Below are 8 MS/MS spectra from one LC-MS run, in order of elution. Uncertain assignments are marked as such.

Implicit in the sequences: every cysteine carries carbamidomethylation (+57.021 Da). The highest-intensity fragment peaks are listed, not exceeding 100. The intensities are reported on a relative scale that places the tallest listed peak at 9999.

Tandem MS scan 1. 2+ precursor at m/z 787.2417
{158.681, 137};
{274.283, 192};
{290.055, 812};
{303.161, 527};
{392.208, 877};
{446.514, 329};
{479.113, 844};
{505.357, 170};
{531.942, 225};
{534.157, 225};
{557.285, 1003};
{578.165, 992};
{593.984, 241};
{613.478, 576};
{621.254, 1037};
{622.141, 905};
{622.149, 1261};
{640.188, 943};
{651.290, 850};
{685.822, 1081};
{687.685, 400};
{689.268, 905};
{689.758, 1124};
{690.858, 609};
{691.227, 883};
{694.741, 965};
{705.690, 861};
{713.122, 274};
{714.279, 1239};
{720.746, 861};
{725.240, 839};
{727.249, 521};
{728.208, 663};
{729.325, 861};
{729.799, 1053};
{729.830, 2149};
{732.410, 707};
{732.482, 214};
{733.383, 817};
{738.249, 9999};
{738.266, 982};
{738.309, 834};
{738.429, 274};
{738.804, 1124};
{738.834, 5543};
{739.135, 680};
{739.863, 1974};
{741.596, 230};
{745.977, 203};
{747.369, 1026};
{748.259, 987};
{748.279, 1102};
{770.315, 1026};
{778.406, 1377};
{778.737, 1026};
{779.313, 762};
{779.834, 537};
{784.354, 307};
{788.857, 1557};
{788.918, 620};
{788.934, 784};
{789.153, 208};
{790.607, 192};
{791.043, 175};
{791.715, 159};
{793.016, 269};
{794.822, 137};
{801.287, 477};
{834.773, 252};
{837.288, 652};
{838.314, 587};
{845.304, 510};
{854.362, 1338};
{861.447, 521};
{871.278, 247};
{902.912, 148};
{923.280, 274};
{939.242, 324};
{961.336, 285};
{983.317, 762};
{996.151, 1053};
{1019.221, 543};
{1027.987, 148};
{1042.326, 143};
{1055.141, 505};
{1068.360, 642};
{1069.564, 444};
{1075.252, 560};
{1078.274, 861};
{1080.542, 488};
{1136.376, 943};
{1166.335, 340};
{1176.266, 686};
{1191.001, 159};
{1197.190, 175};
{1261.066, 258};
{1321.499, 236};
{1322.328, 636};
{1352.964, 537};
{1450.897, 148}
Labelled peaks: 303.16 (y3-H2O) | 392.21 (y4) | 578.17 (b10-H3PO4²⁺) | 622.15 (b5) | 694.74 (y12-H3PO4²⁺) | 738.25 (precursor-H3PO4²⁺) | 778.74 (precursor-NH3²⁺) | 837.29 (y7) | 939.24 (b8) | 1136.38 (y10-H3PO4) | 1322.33 (b11-H2O)
Best hit: SHDS(ph)DDSDY(ph)ASSK (25%); else S(ph)HDSDDSDYASS(ph)K (20%); else S(ph)HDSDDSDY(ph)ASSK (15%); else S(ph)HDSDDS(ph)DYASSK (10%)
The doubt is over which residue is modified.

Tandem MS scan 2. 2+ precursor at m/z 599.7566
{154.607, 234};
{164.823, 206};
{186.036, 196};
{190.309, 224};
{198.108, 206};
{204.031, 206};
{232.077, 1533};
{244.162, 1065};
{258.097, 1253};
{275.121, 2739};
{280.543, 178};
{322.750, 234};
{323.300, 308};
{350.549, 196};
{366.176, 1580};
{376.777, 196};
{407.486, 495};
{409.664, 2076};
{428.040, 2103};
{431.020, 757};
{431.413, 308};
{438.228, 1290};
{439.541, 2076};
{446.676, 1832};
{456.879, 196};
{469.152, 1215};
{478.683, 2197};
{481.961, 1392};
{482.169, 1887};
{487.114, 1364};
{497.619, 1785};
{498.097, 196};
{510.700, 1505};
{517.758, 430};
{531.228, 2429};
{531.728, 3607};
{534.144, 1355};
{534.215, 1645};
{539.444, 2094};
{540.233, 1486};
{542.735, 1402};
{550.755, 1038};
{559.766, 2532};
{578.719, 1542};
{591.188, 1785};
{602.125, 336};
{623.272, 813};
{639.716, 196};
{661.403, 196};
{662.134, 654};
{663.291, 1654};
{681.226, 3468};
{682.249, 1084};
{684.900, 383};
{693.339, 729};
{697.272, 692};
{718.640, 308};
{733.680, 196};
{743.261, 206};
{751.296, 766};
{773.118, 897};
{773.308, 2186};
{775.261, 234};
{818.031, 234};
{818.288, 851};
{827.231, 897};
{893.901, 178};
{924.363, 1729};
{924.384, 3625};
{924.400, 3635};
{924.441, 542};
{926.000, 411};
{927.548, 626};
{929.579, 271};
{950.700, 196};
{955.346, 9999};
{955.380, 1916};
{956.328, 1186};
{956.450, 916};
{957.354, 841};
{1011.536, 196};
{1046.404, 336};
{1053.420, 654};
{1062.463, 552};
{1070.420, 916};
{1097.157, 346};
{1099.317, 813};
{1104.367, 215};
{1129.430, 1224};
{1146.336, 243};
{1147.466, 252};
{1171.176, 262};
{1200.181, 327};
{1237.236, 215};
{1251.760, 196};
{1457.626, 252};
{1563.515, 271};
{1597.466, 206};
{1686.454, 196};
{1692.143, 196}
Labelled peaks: 244.16 (y2) | 275.12 (b2) | 438.23 (y4-H2O) | 531.23 (y8²⁺) | 681.23 (int(PY(ph)QPD)) | 743.26 (b5) | 924.38 (y7) | 955.35 (b7)
Best hit: HHPY(ph)QPDPK (90%)
Modifications: phosphorylation on Y4; Molecular formula: C51H72N15O17P; Error: +1.5 ppm; Explained intensity: 24%

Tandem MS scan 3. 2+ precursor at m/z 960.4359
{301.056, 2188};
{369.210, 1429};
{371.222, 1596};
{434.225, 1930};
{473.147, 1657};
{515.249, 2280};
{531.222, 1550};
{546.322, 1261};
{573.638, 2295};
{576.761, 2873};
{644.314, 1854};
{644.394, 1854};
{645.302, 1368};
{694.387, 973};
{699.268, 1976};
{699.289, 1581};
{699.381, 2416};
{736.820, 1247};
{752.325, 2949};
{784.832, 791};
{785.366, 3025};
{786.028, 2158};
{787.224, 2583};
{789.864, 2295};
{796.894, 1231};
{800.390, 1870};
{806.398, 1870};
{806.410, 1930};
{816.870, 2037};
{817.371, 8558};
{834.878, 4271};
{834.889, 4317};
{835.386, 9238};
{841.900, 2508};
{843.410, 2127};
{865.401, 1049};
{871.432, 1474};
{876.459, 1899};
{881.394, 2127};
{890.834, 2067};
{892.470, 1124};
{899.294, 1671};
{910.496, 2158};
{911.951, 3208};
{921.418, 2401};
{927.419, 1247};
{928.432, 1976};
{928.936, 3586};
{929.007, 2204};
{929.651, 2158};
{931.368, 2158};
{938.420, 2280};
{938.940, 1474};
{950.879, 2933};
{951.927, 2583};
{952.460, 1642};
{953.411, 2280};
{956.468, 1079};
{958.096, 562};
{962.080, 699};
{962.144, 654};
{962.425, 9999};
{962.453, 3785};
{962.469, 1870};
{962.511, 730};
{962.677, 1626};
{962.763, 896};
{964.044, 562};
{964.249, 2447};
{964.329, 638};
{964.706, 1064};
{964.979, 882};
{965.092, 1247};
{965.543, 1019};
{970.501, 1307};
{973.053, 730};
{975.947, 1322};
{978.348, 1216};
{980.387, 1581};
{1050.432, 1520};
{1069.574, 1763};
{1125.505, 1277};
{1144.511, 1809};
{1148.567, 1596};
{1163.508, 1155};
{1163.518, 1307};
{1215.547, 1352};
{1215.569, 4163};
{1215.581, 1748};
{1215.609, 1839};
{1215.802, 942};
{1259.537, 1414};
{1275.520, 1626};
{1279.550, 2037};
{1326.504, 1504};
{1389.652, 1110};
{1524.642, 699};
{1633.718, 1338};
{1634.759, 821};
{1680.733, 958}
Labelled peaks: 434.23 (y4) | 531.22 (b5) | 644.31 (b6) | 785.37 (y13-CH4SO²⁺) | 806.40 (y7) | 817.37 (y13²⁺) | 871.43 (b8) | 881.39 (y14²⁺) | 928.43 (precursor-CH4SO²⁺) | 928.94 (precursor-CH4SO²⁺ M+1) | 951.93 (precursor-NH3²⁺) | 1144.51 (y9-H2O) | 1259.54 (y10-NH3) | 1389.65 (y11) | 1633.72 (y13)
Best hit: TGQPM(ox)INLY(ph)TDRETGK (90%)
Modifications: oxidation on M5 and phosphorylation on Y9; Molecular formula: C77H127N22O31PS; Error: +4.0 ppm; Explained intensity: 18%

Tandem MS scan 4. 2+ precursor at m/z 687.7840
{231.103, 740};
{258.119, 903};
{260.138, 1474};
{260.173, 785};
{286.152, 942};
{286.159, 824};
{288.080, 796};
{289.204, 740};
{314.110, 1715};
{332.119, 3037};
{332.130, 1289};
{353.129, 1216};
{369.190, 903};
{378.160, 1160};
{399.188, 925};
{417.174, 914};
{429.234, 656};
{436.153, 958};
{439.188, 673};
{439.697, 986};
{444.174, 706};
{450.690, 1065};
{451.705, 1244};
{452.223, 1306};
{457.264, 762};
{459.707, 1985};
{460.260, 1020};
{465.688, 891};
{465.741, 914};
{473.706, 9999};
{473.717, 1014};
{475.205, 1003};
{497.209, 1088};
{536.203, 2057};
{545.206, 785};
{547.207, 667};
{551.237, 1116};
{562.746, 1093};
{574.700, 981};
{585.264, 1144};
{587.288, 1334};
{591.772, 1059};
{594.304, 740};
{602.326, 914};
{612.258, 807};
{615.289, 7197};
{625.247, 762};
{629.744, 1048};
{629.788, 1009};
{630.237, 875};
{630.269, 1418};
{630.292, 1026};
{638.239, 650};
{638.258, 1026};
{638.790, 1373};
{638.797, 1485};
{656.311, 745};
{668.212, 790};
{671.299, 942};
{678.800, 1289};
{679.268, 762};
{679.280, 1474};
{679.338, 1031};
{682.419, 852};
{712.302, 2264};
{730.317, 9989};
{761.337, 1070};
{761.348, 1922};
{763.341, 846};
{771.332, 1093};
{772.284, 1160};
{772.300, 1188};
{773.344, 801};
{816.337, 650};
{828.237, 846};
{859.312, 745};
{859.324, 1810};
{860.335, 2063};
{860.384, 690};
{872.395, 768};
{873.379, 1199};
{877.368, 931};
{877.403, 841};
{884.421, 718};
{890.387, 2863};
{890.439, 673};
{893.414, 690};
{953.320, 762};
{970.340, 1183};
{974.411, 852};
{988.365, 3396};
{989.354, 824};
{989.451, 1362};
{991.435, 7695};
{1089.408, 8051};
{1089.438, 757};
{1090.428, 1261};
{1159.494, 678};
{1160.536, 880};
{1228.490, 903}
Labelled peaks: 286.15 (b2) | 369.19 (b3-H2O) | 417.17 (int(WTE)) | 536.20 (y9-H2O²⁺) | 545.21 (y9²⁺) | 585.26 (b5-H2O) | 587.29 (y5-H2O) | 629.74 (y10-NH3²⁺) | 638.24 (y10²⁺) | 638.80 (precursor-H3PO4²⁺) | 679.27 (precursor-NH3²⁺) | 761.34 (y7-H3PO4) | 772.28 (y6) | 859.32 (y7) | 890.39 (y8-H3PO4) | 970.34 (y8-H2O) | 988.37 (y8) | 991.44 (y9-H3PO4) | 1089.41 (y9)
Best hit: VWTESS(ph)SDDLR (50%); else VWTESSS(ph)DDLR (45%)
The doubt is over which residue is modified.

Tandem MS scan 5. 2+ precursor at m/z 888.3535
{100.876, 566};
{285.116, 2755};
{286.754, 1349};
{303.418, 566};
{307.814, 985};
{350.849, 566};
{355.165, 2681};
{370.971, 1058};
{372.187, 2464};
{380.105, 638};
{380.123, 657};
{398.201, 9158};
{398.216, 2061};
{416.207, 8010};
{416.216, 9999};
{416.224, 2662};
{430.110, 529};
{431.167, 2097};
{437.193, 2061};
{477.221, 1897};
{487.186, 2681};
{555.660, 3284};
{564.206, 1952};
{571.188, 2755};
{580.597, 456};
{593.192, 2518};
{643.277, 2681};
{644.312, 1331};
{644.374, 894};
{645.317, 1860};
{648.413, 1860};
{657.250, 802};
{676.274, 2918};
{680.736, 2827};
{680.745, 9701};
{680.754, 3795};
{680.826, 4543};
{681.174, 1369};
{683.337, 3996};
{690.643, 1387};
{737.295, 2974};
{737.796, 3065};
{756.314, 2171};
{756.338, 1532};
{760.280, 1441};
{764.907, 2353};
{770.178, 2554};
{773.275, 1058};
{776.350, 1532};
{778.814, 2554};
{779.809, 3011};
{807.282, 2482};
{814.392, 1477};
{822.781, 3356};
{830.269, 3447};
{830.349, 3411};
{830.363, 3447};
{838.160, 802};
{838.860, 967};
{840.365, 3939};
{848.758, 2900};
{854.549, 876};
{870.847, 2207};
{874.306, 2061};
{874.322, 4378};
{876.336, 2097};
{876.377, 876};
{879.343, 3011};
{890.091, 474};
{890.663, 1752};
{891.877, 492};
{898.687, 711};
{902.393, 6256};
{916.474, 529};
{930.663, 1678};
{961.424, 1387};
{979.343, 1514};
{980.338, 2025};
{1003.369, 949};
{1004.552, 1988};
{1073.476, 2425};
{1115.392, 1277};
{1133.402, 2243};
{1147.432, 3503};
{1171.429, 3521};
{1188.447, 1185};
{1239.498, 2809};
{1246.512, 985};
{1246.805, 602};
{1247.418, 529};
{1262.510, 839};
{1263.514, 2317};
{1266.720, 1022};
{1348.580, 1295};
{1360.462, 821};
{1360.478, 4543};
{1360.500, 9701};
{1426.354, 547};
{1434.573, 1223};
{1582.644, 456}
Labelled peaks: 285.12 (b3-H2O) | 398.20 (b4-H2O) | 416.22 (b4) | 487.19 (int(PMEE)) | 644.31 (b6) | 680.75 (y11²⁺) | 737.30 (y12²⁺) | 737.80 (y12²⁺ M+1) | 756.31 (b7-NH3) | 773.28 (y6) | 776.35 (y7-H3PO4) | 778.81 (y13-H2O²⁺) | 874.31 (y7) | 879.34 (precursor-H2O²⁺) | 902.39 (b8) | 1003.37 (y8) | 1115.39 (y9-NH3) | 1262.51 (y11-H3PO4) | 1360.50 (y11)
Best hit: NSTLPMEETS(ph)PCSSR (45%); else NSTLPMEETSPCSS(ph)R (25%); else NSTLPMEETSPCS(ph)SR (15%)
The doubt is over which residue is modified.

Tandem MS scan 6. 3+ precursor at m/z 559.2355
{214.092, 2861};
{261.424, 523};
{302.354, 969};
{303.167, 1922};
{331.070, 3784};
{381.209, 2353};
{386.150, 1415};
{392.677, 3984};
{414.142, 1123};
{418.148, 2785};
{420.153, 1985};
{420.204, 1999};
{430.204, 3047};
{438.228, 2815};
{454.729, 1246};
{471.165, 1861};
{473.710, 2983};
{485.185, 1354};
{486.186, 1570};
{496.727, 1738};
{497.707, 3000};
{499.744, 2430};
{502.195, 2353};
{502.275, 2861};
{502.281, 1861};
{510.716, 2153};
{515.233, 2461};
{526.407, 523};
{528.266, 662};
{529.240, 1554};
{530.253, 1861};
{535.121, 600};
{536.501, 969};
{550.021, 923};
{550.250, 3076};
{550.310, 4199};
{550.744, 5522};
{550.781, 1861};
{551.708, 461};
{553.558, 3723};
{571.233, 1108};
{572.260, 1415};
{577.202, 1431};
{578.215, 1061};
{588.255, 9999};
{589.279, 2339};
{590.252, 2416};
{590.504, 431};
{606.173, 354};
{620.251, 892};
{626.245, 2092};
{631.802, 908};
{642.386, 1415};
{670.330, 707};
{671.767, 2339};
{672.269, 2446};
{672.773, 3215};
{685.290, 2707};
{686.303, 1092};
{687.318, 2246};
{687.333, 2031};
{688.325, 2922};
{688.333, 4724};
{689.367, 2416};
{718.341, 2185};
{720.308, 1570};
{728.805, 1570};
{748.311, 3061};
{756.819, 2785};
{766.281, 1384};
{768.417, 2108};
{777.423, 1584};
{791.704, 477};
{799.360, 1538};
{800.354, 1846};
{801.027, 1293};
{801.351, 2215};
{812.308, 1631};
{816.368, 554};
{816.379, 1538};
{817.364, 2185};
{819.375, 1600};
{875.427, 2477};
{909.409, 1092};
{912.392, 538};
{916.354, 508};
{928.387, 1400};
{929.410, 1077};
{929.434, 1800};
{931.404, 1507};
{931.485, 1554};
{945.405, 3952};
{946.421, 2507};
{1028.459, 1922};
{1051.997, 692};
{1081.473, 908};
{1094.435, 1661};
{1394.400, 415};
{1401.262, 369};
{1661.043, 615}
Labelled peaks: 420.20 (y3) | 550.25 (y9²⁺) | 553.56 (precursor-NH3³⁺) | 577.20 (b4) | 671.77 (y10²⁺) | 672.27 (y10²⁺ M+1) | 672.77 (y10²⁺ M+2) | 686.30 (y5) | 748.31 (y12-NH3²⁺) | 756.82 (y12²⁺) | 800.35 (y6) | 1028.46 (y8) | 1081.47 (y9-H2O)
Best hit: YGIY(ph)AVENEHMNR (65%); else Y(ph)GIYAVENEHMNR (25%)
The doubt is over which residue is modified.

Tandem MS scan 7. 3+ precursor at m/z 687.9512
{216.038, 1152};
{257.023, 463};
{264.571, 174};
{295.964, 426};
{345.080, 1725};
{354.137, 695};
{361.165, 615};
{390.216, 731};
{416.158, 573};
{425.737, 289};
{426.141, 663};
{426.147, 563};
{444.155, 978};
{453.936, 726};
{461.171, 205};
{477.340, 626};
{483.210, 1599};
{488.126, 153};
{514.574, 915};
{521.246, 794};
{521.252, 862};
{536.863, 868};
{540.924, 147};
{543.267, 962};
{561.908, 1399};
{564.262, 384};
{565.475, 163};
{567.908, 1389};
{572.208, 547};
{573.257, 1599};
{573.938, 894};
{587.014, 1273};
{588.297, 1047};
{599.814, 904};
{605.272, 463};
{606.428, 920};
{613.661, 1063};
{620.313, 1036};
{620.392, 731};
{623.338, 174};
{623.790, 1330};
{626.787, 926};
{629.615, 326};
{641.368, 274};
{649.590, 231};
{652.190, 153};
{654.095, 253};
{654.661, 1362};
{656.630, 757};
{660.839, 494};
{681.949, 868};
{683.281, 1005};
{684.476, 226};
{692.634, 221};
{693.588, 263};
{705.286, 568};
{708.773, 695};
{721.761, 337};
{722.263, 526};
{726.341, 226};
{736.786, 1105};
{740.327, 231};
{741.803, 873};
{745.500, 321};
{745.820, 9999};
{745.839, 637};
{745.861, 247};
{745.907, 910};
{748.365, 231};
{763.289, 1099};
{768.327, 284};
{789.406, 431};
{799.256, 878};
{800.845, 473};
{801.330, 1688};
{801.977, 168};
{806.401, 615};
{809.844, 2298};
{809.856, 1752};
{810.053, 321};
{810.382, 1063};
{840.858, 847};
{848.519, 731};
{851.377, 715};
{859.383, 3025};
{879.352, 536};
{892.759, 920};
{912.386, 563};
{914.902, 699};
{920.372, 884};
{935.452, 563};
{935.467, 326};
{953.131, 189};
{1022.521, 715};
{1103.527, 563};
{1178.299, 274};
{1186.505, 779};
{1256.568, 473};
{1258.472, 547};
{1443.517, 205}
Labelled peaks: 216.04 (a1) | 345.08 (b2) | 416.16 (a3) | 426.14 (b3-H2O) | 444.16 (b3) | 521.25 (y4) | 572.21 (b4) | 573.26 (y14³⁺) | 620.31 (y5) | 623.79 (y10²⁺) | 681.95 (precursor-H2O³⁺) | 721.76 (b11²⁺) | 722.26 (b11²⁺ M+1) | 745.82 (y12²⁺) | 799.26 (b6-NH3) | 800.85 (y13-H2O²⁺) | 801.33 (y13-NH3²⁺) | 806.40 (y6) | 809.84 (y13²⁺) | 859.38 (y14²⁺) | 935.45 (y7)
Best hit: Y(ph)TVQDESHSEWVSCVR (99%)
Modifications: phosphorylation on Y1; Molecular formula: C84H125N24O33PS; Error: +0.9 ppm; Explained intensity: 39%

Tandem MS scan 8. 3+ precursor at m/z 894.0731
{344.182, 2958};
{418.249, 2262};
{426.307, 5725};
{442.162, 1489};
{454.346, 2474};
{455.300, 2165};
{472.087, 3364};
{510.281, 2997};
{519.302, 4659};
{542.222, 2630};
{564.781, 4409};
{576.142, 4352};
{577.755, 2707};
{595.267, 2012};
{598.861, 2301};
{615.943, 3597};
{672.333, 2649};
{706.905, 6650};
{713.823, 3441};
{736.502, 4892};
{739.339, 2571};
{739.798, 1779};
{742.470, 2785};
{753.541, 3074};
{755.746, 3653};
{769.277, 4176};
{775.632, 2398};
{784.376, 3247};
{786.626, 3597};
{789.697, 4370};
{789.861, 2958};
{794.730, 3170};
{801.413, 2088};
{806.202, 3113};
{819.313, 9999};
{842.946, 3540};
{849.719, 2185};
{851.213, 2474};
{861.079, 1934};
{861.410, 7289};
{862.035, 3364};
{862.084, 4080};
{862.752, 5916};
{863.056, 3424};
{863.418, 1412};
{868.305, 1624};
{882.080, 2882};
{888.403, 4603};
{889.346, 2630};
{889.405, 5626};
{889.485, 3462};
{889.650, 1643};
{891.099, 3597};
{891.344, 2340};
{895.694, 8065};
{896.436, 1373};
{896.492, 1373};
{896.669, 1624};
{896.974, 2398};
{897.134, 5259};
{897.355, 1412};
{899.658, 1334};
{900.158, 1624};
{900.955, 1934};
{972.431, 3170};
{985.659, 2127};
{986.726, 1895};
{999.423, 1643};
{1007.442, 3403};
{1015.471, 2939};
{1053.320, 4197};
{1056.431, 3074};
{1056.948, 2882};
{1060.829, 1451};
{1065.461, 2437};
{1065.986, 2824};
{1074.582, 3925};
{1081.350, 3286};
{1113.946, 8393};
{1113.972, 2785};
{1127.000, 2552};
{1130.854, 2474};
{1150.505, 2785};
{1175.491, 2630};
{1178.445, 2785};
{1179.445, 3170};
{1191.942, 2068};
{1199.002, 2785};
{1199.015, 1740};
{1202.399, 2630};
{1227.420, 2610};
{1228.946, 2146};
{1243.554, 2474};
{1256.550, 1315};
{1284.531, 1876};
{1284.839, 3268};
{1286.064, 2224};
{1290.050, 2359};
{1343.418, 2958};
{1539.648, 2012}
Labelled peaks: 344.18 (y6²⁺) | 418.25 (y3) | 542.22 (y9²⁺) | 577.76 (y10²⁺) | 861.41 (precursor-H3PO4³⁺) | 888.40 (precursor-NH3³⁺) | 1007.44 (y19-H3PO4²⁺) | 1056.43 (y19²⁺) | 1113.95 (y20²⁺) | 1199.00 (y22²⁺) | 1256.55 (b12)
Best hit: LGLGLDDESNNQQAAATQS(ph)PGDSRR (75%); else LGLGLDDESNNQQAAAT(ph)QSPGDSRR (10%)
The doubt is over which residue is modified.

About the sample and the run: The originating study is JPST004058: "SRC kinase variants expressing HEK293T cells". The specimen is from Homo sapiens. Sample conditions: strain: HEK293T; material: cell lysate; extract: TiO2 phosphopeptide enrichment. Digestion protease: trypsin.